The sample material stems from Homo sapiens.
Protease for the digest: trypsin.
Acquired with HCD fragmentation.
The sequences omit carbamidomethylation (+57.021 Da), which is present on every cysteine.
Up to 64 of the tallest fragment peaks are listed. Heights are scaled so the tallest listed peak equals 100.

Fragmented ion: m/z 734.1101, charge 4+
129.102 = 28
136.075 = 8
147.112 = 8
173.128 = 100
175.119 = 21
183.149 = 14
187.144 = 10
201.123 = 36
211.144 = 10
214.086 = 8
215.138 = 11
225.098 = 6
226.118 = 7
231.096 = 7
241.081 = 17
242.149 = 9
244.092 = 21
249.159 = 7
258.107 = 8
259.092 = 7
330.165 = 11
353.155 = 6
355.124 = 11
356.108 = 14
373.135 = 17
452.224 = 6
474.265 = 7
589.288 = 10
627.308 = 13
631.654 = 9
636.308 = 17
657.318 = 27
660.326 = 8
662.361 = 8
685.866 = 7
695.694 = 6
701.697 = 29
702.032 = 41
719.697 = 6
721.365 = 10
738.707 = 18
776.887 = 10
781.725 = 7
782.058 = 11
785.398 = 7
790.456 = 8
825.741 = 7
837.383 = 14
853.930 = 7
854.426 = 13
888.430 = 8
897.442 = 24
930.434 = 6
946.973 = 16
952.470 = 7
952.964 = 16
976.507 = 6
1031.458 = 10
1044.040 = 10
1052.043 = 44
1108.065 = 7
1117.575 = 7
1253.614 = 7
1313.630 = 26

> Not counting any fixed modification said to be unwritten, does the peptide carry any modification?
No, none to report.

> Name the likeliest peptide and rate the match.
SLEEDQEPIVSHQKPGKGHSNAFQDR, probability 0.99

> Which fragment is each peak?
173.128 = a2, 175.119 = y1, 183.149 = internal PI-CO, 201.123 = b2, 211.144 = internal PI, 225.098 = internal SH, 231.096 = internal EE-CO, 241.081 = internal EE-H2O, 244.092 = internal DQ, 258.107 = internal QE, 259.092 = internal EE, 330.165 = b3, 353.155 = internal SHQ, 355.124 = internal EDQ-H2O, 373.135 = internal EDQ, 452.224 = internal VSHQ, 631.654 = y17 3+, 636.308 = y5, 657.318 = y12 2+, 662.361 = internal PIVSHQ, 701.697 = y19 3+, 702.032 = y19 3+ M+1, 721.365 = y13 2+, 776.887 = y14-NH3 2+, 785.398 = y14 2+, 825.741 = y22 3+, 837.383 = y7, 853.930 = y15 2+, 854.426 = y15 2+ M+1, 888.430 = y16-H2O 2+, 897.442 = y16 2+, 946.973 = y17 2+, 1031.458 = y9, 1052.043 = y19 2+, 1313.630 = y12

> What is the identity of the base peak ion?
Identity of m/z 173.128: a2 - the first 2 residues (SL), charge 1+, minus CO.

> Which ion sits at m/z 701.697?
The peak at m/z 701.697 is the ion y19 3+, which here means the last 19 residues (PIVSHQKPGKGHSNAFQDR), charge 3+.

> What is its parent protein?
Elongin-A (ELOA, Q14241), residues 196 to 221.